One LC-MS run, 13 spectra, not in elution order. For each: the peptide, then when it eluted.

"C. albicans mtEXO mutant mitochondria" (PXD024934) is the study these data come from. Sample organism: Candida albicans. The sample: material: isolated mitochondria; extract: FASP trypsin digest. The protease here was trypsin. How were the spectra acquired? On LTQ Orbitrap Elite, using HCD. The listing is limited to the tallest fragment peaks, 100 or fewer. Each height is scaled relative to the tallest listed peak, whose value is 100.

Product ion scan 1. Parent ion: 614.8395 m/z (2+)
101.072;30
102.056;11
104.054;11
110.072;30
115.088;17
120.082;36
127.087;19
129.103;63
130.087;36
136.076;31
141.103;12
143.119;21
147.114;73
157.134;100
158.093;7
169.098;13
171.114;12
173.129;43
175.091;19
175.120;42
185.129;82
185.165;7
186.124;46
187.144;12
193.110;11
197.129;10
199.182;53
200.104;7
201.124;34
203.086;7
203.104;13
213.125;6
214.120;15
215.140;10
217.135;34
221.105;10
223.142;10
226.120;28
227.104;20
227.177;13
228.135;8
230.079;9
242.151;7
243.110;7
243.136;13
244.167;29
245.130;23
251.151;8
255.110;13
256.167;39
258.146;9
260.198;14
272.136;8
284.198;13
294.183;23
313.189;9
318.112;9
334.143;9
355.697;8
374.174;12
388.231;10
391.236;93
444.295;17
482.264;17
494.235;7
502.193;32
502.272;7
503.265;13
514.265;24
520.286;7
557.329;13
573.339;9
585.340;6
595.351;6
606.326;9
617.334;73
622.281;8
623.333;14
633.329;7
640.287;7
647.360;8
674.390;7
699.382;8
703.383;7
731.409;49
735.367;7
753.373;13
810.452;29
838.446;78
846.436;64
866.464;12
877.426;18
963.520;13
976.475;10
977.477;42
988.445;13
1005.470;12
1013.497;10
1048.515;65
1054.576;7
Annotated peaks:
imm(Q)	101.072
imm(E)	102.056
imm(F)	120.082
y1-H2O	129.103
y1-NH3	130.087
y1	147.114
b2-NH3	255.110
b2	272.136
y2	294.183
b6++	355.697
y3	391.236
y4-NH3	502.272
b4	514.265
y9++	557.329
parent-NH3++	606.326
a7	810.452
b7	838.446
Match: DRIEVPQPFK 0.99
tR = 72.3 min

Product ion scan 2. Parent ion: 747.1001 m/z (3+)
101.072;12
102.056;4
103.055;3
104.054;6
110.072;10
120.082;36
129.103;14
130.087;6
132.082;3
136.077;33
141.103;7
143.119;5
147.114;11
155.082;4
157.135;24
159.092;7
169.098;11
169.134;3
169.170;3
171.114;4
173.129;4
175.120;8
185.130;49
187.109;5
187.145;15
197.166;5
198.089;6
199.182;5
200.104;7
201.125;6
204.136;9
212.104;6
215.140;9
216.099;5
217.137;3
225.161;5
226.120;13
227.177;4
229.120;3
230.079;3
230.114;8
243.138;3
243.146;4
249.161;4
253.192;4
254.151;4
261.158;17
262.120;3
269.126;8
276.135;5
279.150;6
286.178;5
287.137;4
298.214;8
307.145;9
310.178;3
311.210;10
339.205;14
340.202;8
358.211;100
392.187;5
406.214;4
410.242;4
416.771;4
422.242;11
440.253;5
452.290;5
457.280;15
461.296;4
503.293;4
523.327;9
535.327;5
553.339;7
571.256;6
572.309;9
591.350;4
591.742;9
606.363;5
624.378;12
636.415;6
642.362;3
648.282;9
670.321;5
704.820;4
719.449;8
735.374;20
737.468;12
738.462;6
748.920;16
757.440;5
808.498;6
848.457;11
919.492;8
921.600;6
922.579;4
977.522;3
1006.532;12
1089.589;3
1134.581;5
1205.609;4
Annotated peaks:
imm(Q)	101.072
y1-H2O	129.103
y1-NH3	130.087
imm(Y)	136.077
internal-PA-CO	141.103
internal-GI-CO	143.119
y1	147.114
internal-PG	155.082
a2	157.135
internal-PA	169.098
internal-GI	171.114
b2	185.130
y2-NH3	187.109
internal-IT-CO	187.145
internal-QS-H2O	198.089
internal-AQ	200.104
y2	204.136
internal-PGG	212.104
internal-IT	215.140
internal-QS	216.099
internal-PAG	226.120
y3-H2O	243.146
internal-VPG	254.151
y3	261.158
internal-AQS-H2O	269.126
internal-TIA	286.178
internal-AQS	287.137
b3	298.214
internal-LPAG	339.205
y4-H2O	340.202
y4	358.211
internal-LYD	392.187
y5-NH3	440.253
y5	457.280
b6	523.327
internal-PAGITI	553.339
y6	572.309
b7	636.415
b8-H2O	719.449
y7	735.374
b8	737.468
y8	848.457
y9	919.492
y10	1006.532
y11	1134.581
Match: IALPAGITIALAQSALYDVPGGK 0.99
tR = 171.2 min

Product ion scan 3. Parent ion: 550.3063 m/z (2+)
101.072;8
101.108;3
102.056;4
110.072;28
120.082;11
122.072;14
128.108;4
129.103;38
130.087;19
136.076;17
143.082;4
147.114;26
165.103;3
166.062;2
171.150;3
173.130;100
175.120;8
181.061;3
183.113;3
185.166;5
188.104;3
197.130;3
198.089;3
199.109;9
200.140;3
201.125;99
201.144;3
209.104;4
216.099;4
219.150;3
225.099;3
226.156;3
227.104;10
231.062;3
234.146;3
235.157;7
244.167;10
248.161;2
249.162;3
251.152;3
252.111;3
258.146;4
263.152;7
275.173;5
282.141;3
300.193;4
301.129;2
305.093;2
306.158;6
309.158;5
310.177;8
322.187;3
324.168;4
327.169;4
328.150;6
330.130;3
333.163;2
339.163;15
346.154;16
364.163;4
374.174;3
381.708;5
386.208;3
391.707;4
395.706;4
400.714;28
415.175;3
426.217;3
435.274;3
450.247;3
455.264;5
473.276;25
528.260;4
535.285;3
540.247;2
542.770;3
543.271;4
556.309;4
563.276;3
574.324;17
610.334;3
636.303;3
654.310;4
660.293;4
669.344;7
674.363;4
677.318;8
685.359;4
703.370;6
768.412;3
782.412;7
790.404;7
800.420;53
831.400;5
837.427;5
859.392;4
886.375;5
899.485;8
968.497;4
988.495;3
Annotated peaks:
imm(Q)	101.072
imm(K)	101.108
imm(E)	102.056
y1-H2O	129.103
y1-NH3	130.087
y1	147.114
a2	173.130
b2-H2O	183.113
internal-VP	197.130
internal-TP	199.109
b2	201.125
internal-PE	227.104
y2-NH3	258.146
y2	275.173
b3	300.193
internal-PTQ-H2O	309.158
internal-PTQ	327.169
internal-PET	328.150
y7-H2O++	391.707
y7++	400.714
y8++	450.247
y4-H2O	455.264
y4	473.276
y5-H2O	556.309
y5	574.324
internal-PETPTQ	654.310
y6-H2O	685.359
y6	703.370
y7-H2O	782.412
y7	800.420
y8	899.485
Match: TVVPETPTQK 0.99
tR = 34.1 min

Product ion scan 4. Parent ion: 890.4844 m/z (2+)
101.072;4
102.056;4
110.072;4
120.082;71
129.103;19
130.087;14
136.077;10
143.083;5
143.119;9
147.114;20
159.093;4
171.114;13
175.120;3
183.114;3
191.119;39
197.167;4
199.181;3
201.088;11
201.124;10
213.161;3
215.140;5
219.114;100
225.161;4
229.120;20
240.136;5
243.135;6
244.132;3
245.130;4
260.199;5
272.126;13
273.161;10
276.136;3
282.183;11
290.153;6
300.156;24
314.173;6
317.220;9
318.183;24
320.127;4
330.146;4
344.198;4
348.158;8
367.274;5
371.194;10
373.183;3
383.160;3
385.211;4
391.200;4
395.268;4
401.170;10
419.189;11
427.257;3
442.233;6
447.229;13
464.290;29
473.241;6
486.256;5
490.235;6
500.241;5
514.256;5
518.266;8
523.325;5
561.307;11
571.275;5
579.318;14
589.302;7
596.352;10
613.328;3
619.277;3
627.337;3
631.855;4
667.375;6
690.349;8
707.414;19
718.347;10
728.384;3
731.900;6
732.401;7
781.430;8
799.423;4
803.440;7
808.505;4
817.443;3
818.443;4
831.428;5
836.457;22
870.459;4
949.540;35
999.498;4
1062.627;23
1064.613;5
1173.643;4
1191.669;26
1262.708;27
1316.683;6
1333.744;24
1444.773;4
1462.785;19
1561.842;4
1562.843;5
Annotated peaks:
imm(E)	102.056
imm(F)	120.082
y1-H2O	129.103
y1-NH3	130.087
internal-AA	143.083
internal-AV-CO	143.119
y1	147.114
internal-AV	171.114
a2	191.119
internal-EA	201.088
internal-VE-CO	201.124
internal-EI-CO	215.140
b2	219.114
internal-VE	229.120
internal-EI	243.135
internal-KD	244.132
y2	260.199
internal-EAA	272.126
internal-AVE	300.156
internal-AEI	314.173
y3	317.220
b3	318.183
internal-DFG	320.127
internal-AVEA	371.194
internal-AAEI	385.211
internal-KDF	391.200
internal-EAAE	401.170
internal-AEIL	427.257
b4	447.229
y4	464.290
internal-LEKD	486.256
b5	518.266
y5-H2O	561.307
y5	579.318
b6	589.302
y11++	631.855
y12++	667.375
a7	690.349
y6	707.414
b7	718.347
y13++	731.900
y13++ isotope	732.401
y14++	781.430
a8	803.440
y7-H2O	818.443
b8	831.428
y7	836.457
y8	949.540
y9	1062.627
y10	1191.669
y11	1262.708
b12	1316.683
y12	1333.744
y13-H2O	1444.773
y13	1462.785
Match: FAVEAAEILEKDFGIK 0.99
tR = 151.1 min

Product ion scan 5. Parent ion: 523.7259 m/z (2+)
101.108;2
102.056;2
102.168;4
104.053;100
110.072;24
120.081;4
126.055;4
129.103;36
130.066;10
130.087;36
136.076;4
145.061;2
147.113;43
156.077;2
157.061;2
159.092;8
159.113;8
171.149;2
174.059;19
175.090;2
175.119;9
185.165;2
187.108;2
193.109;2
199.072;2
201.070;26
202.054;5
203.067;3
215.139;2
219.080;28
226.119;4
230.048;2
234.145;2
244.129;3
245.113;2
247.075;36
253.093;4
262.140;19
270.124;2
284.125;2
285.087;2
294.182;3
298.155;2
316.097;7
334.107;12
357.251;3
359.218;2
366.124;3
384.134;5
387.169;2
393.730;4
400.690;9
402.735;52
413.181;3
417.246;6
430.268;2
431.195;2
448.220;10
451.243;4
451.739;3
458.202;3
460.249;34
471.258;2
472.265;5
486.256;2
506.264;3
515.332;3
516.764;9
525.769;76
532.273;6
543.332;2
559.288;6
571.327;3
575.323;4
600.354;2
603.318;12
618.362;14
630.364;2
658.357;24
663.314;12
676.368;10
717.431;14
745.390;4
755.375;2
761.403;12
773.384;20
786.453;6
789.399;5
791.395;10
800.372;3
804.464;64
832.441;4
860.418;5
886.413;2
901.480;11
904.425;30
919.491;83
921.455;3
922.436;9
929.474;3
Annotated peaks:
imm(E)	102.056
imm(M)	104.053
imm(H)	110.072
y1	175.119
a2	219.080
b2	247.075
b3-H2O	366.124
b3	384.134
y6++	400.690
y3	417.246
y7++	458.202
y4	532.273
y5	663.314
y6	800.372
Match: MDHMDLER 0.99
tR = 35.6 min

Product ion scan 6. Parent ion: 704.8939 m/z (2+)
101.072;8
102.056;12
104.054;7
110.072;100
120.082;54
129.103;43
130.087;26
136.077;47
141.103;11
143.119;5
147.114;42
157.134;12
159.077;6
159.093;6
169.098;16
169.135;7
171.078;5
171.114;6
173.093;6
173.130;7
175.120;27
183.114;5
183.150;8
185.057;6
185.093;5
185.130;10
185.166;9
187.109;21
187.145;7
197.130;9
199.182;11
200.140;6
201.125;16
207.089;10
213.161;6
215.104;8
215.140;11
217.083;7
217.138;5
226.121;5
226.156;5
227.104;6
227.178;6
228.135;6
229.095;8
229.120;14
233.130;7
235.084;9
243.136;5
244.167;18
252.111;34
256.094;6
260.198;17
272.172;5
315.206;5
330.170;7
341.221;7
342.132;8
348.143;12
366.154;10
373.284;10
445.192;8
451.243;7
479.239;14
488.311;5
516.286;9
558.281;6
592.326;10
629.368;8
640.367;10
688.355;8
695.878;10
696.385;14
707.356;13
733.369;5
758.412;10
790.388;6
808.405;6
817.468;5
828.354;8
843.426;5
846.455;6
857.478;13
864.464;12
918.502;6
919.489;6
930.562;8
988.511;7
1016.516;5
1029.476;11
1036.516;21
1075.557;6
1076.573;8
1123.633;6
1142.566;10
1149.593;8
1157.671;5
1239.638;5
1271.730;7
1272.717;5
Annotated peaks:
imm(H)	110.072
y1-H2O	129.103
y1-NH3	130.087
y1	147.114
b2-NH3	235.084
b2	252.111
y2	260.198
internal-IDT	330.170
internal-NII	341.221
b3-H2O	348.143
b3	366.154
y3	373.284
internal-DTLD	445.192
a4	451.243
b4	479.239
y4	488.311
b5	592.326
parent-NH3++	696.385
b6	707.356
b7-H2O	790.388
b7	808.405
y7	817.468
y8	930.562
b9	1036.516
b10	1149.593
y10	1157.671
y11	1271.730
Match: HNNIIDTLDLLK 0.99
Probably mixed in: KITEESPEDLIVEIGGSAPK [z=3] - y2 244.167, y3 315.206, y7 629.368, b6 688.355, y8 758.412, y9 857.478, b9 1029.476, b10 1142.566
tR = 117.7 min

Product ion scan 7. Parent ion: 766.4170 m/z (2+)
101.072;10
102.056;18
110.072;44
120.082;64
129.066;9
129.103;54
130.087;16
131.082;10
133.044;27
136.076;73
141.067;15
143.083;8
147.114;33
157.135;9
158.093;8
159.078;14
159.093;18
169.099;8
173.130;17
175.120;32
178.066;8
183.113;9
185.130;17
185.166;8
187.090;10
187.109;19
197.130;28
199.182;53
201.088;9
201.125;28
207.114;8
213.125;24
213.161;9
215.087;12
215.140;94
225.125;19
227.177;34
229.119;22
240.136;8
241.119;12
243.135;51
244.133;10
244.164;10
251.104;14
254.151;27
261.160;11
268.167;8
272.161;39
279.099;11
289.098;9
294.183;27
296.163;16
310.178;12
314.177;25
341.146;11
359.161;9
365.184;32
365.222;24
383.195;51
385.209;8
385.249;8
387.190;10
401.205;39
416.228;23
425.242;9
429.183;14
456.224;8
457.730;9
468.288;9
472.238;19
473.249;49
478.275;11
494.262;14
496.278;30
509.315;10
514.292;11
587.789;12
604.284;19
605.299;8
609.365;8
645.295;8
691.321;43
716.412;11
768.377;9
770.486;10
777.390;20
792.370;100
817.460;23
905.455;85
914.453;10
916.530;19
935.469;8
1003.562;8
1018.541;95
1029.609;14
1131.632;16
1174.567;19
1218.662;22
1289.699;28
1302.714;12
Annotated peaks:
a1	102.056
internal-AS-CO	131.082
internal-AS-H2O	141.067
internal-IA-CO	157.135
y1-NH3	158.093
internal-AS	159.078
internal-SI-CO	173.130
y1	175.120
internal-SI-H2O	183.113
internal-IA	185.130
internal-IL-CO	199.182
internal-SI	201.125
a2	215.140
b2-H2O	225.125
internal-IL	227.177
b2	243.135
internal-IAS-H2O	254.151
internal-IAS	272.161
b3-H2O	296.163
b3	314.177
b4-H2O	383.195
internal-IASI	385.249
b4	401.205
y4	416.228
y5-NH3	456.224
y5	473.249
b5-H2O	496.278
b5	514.292
y6	604.284
b6-H2O	609.365
y7	691.321
y8	792.370
y9	905.455
y10	1018.541
y11	1131.632
y12	1218.662
y13	1289.699
Match: EIASILLTSMGPSGR 0.99
tR = 116.4 min

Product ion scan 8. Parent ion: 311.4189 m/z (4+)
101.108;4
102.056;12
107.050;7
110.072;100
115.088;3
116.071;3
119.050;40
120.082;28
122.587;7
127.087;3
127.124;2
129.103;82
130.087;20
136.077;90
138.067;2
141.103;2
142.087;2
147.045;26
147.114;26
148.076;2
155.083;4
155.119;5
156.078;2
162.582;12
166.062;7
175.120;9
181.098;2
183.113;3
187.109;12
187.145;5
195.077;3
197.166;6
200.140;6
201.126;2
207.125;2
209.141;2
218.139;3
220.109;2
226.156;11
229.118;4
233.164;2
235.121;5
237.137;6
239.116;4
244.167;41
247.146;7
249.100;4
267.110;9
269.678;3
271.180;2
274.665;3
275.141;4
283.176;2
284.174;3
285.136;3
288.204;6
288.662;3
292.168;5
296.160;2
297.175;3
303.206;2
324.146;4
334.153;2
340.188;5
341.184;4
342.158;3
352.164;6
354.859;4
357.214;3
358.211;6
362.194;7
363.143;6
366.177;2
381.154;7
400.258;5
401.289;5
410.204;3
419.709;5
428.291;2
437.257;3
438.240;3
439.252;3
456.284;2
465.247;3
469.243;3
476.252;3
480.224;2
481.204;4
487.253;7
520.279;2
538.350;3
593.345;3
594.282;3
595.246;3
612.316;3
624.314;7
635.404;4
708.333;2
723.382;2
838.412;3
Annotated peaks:
imm(K)	101.108
imm(E)	102.056
imm(H)	110.072
y2++	122.587
y1-H2O	129.103
y1-NH3	130.087
imm(Y)	136.077
y1	147.114
internal-ID-CO	201.126
internal-VH-CO	209.141
y2-H2O	226.156
internal-ID	229.118
internal-VH	237.137
internal-HE-CO	239.116
y2	244.167
internal-HE-H2O	249.100
internal-HE	267.110
b2-NH3	275.141
b2	292.168
y3-NH3	341.184
internal-DVH	352.164
internal-KID	357.214
y3	358.211
y6++	362.194
internal-HEN-H2O	363.143
internal-VHE	366.177
internal-HEN	381.154
y7++	419.709
internal-KIDV	456.284
internal-IDVH	465.247
y4-H2O	469.243
y8++	476.252
internal-VHEN	480.224
internal-DVHE	481.204
y4	487.253
b4	520.279
y5	624.314
y6	723.382
y7	838.412
Match: YKIDVHENPK 0.99
tR = 31.4 min

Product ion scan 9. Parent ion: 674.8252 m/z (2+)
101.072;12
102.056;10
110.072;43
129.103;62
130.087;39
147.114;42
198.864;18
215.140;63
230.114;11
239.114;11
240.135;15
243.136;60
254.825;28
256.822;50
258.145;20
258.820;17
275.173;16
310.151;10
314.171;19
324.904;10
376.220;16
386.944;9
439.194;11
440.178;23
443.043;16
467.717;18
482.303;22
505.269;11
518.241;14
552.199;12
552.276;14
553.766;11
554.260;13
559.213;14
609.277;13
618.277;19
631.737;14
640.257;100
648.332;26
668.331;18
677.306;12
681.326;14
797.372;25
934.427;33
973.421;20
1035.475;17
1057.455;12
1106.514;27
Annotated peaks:
imm(Q)	101.072
imm(E)	102.056
imm(H)	110.072
y1-H2O	129.103
y1-NH3	130.087
y1	147.114
a2	215.140
internal-TQ	230.114
internal-TH	239.114
b2	243.136
y2-NH3	258.145
y2	275.173
internal-ATH	310.151
b3	314.171
y3	376.220
internal-EATH	439.194
y7++	467.717
y4	505.269
y8++	518.241
b5	552.276
y9++	553.766
internal-HEYE	559.213
y10-H2O++	609.277
y10++	618.277
y5	668.331
b6	681.326
y6	797.372
y7	934.427
b8	973.421
y8	1035.475
y9	1106.514
Match: LEATHEYETQK 0.99
tR = 25.5 min

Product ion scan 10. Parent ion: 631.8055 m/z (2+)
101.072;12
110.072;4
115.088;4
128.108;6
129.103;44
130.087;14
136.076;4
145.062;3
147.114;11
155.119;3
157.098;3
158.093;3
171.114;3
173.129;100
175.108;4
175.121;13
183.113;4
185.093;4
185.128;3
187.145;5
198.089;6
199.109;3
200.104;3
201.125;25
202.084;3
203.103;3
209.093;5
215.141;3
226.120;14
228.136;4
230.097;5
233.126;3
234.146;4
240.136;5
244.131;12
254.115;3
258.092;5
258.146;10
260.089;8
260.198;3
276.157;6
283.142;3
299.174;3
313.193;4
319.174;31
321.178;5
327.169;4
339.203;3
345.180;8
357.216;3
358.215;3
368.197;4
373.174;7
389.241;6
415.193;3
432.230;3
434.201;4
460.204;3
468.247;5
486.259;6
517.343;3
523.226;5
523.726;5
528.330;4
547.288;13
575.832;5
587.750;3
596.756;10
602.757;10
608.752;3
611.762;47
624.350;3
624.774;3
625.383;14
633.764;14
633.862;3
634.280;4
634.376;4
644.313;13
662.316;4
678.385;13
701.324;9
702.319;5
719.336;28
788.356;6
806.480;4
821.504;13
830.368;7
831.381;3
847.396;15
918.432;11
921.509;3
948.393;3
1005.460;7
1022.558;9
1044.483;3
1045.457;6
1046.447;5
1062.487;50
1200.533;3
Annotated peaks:
imm(Q)	101.072
internal-VG-CO	129.103
internal-GS	145.062
internal-VG	157.098
y1-NH3	158.093
a2	173.129
y1	175.121
b2-H2O	183.113
internal-AQ	200.104
b2	201.125
internal-VGS-H2O	226.120
b3-H2O	240.136
internal-VGS	244.131
b3	258.146
internal-DGS	260.089
y3	319.174
b4-H2O	327.169
b4	345.180
internal-LDGS	373.174
y8-H2O++	415.193
y4	434.201
y11-NH3++	523.226
y11-NH3++ isotope	523.726
y5	547.288
y6-H2O	644.313
y6	662.316
y7-H2O	701.324
y7-NH3	702.319
y7	719.336
y8-NH3	830.368
y8	847.396
y9	918.432
y10	1005.460
y11-H2O	1044.483
y11-NH3	1045.457
y11	1062.487
Match: TVGSAQGDLDGSR 0.99
tR = 30.4 min

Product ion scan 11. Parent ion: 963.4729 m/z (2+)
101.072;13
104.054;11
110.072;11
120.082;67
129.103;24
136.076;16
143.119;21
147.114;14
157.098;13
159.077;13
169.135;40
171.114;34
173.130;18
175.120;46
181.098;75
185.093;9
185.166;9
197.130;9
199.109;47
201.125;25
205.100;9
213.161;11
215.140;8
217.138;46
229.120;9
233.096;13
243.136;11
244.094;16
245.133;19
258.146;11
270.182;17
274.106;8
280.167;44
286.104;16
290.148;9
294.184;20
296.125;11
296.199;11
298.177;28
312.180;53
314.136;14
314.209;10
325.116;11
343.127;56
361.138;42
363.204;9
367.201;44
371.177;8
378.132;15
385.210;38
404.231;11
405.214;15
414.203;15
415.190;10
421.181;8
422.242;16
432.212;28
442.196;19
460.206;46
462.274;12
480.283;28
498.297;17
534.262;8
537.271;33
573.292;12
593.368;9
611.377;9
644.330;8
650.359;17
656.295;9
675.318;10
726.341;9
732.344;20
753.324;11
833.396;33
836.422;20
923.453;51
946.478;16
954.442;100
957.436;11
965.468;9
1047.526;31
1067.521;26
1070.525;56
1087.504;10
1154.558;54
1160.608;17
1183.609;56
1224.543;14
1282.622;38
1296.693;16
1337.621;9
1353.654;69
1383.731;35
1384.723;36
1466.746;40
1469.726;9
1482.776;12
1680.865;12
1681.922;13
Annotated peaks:
imm(Q)	101.072
imm(M)	104.054
imm(F)	120.082
y1	175.120
internal-TGV	258.146
internal-GVI	270.182
internal-SLP-H2O	280.167
b3-H2O	286.104
internal-SLP	298.177
b4-H2O	343.127
b4	361.138
internal-PMAA	371.177
a5	432.212
b5-H2O	442.196
b5	460.206
y9++	534.262
b6	573.292
b7	644.330
y6	726.341
y8	954.442
y9	1067.521
y10	1154.558
y11	1282.622
y12	1353.654
y13	1466.746
Match: DSTGVIAQSLPMAAMFMR 0.99
Probably mixed in: IMPTVSILFSGEIDQFK [z=2] - y1 147.114, b2 245.133, y2 294.184, y3 422.242, y4 537.271, y5 650.359, y7 836.422, y8 923.453, y9 1070.525, y10 1183.609, y11 1296.693, y12 1383.731
tR = 161.1 min

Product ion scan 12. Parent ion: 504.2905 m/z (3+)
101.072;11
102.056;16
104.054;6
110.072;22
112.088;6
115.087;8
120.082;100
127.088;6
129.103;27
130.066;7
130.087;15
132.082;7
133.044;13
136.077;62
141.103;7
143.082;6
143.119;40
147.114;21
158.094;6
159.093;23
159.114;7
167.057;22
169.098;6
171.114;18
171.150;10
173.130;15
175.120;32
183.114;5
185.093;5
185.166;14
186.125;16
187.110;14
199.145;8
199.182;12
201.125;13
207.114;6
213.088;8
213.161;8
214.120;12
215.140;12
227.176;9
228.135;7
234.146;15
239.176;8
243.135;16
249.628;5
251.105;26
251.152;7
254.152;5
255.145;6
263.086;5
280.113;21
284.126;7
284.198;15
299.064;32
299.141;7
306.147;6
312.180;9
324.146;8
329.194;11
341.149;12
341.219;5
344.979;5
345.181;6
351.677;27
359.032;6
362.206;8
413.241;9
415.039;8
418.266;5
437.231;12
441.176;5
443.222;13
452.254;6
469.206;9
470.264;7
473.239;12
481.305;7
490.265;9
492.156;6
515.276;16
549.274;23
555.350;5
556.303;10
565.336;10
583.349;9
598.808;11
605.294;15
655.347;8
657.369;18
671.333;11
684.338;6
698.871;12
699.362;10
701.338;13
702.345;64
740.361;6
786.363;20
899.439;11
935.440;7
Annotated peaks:
imm(Q)	101.072
imm(E)	102.056
y1-H2O	129.103
y1-NH3	130.087
a2	143.119
y1	147.114
b2	171.114
y2	234.146
b3	284.198
internal-PDQ	341.149
y3-NH3	345.181
y6++	351.677
y3	362.206
b4	413.241
internal-PDQQ	469.206
y4-NH3	473.239
y4	490.265
a6	555.350
b6-H2O	565.336
b6	583.349
y5	605.294
y6-H2O	684.338
y6	702.345
Match: GLLELGLLPDQQSK 0.98
tR = 123.0 min

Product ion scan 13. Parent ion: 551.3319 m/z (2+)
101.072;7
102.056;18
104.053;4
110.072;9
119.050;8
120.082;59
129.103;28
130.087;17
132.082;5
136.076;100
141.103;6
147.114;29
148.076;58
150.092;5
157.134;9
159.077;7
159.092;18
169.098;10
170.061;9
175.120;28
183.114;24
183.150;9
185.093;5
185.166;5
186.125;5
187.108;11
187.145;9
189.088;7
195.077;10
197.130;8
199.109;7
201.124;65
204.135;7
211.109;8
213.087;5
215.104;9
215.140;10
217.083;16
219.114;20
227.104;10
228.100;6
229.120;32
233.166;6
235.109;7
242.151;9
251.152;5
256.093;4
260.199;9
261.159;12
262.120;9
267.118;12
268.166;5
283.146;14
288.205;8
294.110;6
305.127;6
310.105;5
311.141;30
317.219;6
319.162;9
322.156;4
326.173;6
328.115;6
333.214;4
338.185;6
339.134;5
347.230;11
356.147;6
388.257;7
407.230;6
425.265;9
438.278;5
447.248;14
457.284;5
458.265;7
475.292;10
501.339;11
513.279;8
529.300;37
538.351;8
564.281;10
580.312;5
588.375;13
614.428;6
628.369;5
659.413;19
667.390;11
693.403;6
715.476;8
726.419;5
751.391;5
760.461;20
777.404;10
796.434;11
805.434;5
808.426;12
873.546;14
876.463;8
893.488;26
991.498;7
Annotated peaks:
imm(Q)	101.072
a1	102.056
y1-H2O	129.103
y1-NH3	130.087
y1	147.114
a2	201.124
b2-H2O	211.109
b2	229.120
y2	260.199
y3	347.230
y4-H2O	457.284
y4-NH3	458.265
y4	475.292
y5	588.375
y6	659.413
y7	760.461
y8	873.546
Match: EVLTAIQSLK 0.99
tR = 80.5 min